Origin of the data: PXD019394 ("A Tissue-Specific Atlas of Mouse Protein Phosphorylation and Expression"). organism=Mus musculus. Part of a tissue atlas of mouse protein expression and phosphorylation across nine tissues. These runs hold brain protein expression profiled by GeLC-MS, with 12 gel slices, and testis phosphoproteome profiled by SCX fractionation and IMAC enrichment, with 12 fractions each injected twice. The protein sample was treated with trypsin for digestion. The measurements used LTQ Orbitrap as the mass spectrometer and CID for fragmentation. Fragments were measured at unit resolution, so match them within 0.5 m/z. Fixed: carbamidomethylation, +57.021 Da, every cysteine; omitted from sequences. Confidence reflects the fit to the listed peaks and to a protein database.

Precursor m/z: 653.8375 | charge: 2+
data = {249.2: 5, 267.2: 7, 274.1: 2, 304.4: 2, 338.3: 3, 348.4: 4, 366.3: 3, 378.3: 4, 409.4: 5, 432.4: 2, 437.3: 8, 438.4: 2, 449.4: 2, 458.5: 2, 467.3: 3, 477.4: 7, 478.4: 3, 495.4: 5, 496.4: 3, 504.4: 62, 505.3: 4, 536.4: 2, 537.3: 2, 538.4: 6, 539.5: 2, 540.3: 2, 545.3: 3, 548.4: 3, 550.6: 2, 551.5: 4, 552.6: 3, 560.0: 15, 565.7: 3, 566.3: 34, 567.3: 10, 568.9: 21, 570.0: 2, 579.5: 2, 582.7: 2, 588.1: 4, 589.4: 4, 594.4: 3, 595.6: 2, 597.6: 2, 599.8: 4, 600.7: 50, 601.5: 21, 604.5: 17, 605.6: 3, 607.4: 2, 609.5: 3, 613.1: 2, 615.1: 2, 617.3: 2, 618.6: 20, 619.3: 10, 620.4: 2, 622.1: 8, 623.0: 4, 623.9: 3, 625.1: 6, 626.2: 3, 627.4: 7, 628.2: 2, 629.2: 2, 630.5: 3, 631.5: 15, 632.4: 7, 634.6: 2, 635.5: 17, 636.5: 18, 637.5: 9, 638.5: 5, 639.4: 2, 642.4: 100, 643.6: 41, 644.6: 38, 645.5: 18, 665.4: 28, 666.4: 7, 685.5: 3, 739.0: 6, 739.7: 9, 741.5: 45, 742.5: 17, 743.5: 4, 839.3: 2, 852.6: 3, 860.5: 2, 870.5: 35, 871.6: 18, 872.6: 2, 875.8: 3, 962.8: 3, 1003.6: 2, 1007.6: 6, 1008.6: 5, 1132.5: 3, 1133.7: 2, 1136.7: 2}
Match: VAEHEVPLQER
Certainty: 0.90
Other contenders: none
Mods: none; Formula: C56H91N17O19; Precursor mass error: -5.6 ppm; Cleavages seen: 10 of 10; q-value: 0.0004; Protein: Isoform 2 of RAB11-binding protein RELCH (Relch, Q148V7-2); Residues: 204-214; Organism: Mus musculus; Residues the ladder does not order: none
Annotated peaks: {"y3": 432.4, "b4": 437.3, "b4+i": 438.4, "y8^2": 504.4, "y4": 545.3, "b5-H2O": 548.4, "y9-H2O^2": 560.0, "b5": 566.3, "b5+i": 567.3, "y9^2": 568.9, "y10^2": 604.5, "y5": 642.4, "y5+i": 643.6, "b6": 665.4, "b6+i": 666.4, "y6": 741.5, "y6+i": 742.5, "y7-H2O": 852.6, "y7": 870.5, "y7+i": 871.6, "b9": 1003.6, "y8": 1007.6, "b10": 1132.5, "b10+i": 1133.7, "y9": 1136.7}